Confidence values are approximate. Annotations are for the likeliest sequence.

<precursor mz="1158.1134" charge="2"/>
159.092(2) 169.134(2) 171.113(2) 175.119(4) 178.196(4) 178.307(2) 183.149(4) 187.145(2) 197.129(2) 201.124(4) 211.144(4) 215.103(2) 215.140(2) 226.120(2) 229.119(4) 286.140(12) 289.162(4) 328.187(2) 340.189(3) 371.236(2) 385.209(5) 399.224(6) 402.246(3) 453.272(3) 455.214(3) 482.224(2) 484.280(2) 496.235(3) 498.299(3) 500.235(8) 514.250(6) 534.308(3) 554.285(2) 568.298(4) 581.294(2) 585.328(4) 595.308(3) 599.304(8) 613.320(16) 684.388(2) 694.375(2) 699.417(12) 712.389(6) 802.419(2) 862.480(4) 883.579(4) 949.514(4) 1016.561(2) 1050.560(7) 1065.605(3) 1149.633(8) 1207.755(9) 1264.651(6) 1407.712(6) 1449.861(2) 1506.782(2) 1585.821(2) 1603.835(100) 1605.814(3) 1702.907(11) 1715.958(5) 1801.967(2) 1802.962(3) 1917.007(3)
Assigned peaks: 175.119 is y1 +R | 289.162 is y3 +GG | 402.246 is y4 +L | 699.417 is y7 +PSI | 862.480 is y8 +Y | 949.514 is y9 +S | 1050.560 is y10 +T | 1149.633 is y11 +V | 1264.651 is y12 +D | 1702.907 is y16 | 1801.967 is y17 +V | 1917.007 is y18 +D | 229.119 is b2 +DL | 286.140 is b3 +G | 399.224 is b4 +I | 514.250 is b5 +D | 613.320 is b6 +V | 498.299 is y5-NH3 | 496.235 is b5-H2O | 595.308 is b6-H2O | 201.124 is a2 | 585.328 is a6 | 328.187 is internal-IDV | 385.209 is internal-GIDV | 1802.962 is y17 M+1
Leading candidate: DLGIDVIPVEDVTSYPSILGGR (0.99)
Mods: none | Formula: C103H167N25O35 | Monoisotopic mass: 2314.2056 Da | Mass error: +2.9 ppm | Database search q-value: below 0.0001 | From protein: Bifunctional purine biosynthesis protein PurH (purH, A0A223V6B5) | Location: 46-67 | Measured neutral mass: 2314.212 Da | Residues whose order the peaks leave open: D1-L2, I7-E10, P16-I18

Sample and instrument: Species of origin: Maribacter sp. MAR_2009_72. Recorded for this sample: strain: MAR_2009_72 (DSM 29384); material: cells; medium: HaHa_100V with 0.3 g/L casamino acids; treatment: galactose; dose: 2 g/L; time: harvest at OD600 0.25. Proteolysis was carried out with trypsin. Measured on Q Exactive HF (HCD).